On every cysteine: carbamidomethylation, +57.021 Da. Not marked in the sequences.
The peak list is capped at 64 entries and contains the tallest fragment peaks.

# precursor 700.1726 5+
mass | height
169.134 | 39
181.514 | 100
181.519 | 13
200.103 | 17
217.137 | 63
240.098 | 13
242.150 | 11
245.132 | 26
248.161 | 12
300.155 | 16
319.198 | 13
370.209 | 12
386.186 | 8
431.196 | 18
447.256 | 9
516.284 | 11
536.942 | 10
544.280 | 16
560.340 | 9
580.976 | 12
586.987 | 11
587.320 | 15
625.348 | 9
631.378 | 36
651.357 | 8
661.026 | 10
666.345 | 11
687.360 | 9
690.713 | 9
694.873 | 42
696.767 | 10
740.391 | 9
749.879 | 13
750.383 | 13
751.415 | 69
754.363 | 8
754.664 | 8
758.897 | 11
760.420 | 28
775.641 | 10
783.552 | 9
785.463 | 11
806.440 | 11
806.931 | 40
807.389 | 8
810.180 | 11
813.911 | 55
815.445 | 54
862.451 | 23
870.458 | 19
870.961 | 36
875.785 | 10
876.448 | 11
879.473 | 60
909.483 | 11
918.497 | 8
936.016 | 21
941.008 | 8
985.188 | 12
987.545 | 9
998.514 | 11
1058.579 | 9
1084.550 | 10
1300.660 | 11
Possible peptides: {"LMEGIINGDKEVQAQIQQISDKANLEALQATK": "near certain, 99%"}
Modified residues: none
Elemental formula: C149H254N42O52S
Precursor mass error: +0.7 ppm
Share of listed intensity explained: 66%
Protein match: EF-hand domain-containing protein (CHLRE_01g055428v5, A0A2K3E8C8)
Position in protein: 88-119
Taxon: Chlamydomonas reinhardtii
Precursor neutral mass: 3495.827 Da
Order taken from the database: L1-M2, E3-G4, I6-N7, G8-Q13, D21-K22, N24-L25, T31-K32
Matched peaks: 248.161 y2; 319.198 y3; 447.256 y4; 560.340 y5; 631.378 y6; 760.420 y7; 987.545 y9; 1058.579 y10; 651.357 y12++; 694.873 y13++; 751.415 y14++; 815.445 y15++; 879.473 y16++; 936.016 y17++; 690.713 y19+++; 909.483 y25+++; 985.188 y27+++; 245.132 b2; 431.196 b4; 544.280 b5; 749.879 b14++; 813.911 b15++; 870.458 b16++; 998.514 b18++; 806.440 y15-H2O++; 806.931 y15-NH3++; 870.961 y16-NH3++; 217.137 a2; 516.284 a5; 696.767 p-NH3^5; 200.103 QA internal; 242.150 QI internal; 300.155 EGI internal; 370.209 QIQ internal; 750.383 b14++ isotope

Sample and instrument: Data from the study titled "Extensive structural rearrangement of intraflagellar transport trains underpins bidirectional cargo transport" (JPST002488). The sample originates from Chlamydomonas reinhardtii. The sample: strain: CC-4422 (dhc1b-3, mt+); genotype: dhc1b-3 temperature-sensitive dynein-2 heavy chain mutant; material: cilia; treatment: 34 °C for 10 hours, in situ DSSO cross-linking; medium: Tris-acetate-phosphate (TAP); extract: DSSO cross-linked peptides, size exclusion chromatography fraction; fraction: SEC B2. Cleavage enzyme: trypsin. Run on Orbitrap Eclipse.